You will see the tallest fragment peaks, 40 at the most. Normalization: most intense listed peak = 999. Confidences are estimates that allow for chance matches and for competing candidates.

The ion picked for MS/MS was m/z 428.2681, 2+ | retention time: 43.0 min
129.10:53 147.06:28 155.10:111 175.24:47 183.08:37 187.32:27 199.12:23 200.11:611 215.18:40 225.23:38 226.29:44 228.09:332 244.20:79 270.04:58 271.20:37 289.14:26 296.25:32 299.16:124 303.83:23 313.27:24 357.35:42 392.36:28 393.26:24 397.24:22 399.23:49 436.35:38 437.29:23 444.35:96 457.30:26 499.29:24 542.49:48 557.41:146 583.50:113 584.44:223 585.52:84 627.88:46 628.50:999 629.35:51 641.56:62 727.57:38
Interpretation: [+57.0215]-AVAISLPK, moderate, 80%; else anything else, very low, 20%
Fragment annotation:
- 147.06: y1
- 244.20: y2
- 357.35: y3
- 444.35: y4
- 557.41: y5
- 628.50: y6
- 727.57: y7
- 228.09: b2
- 299.16: b3
- 499.29: b5
- 226.29: y2-H2O
- 200.11: a2
- 584.44: a6
- 629.35: y6 iso1

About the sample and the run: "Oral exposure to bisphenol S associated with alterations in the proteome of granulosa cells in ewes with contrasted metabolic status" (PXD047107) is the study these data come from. The sample under study is from Ovis aries. Sample conditions: strain: Ile-de-France; material: granulosa cells from preovulatory follicles; fraction: gel band 3. The sample was digested using trypsin. Tandem mass spectra were obtained on LTQ Orbitrap Velos. Low-resolution MS/MS; allow 0.5 m/z on fragment masses.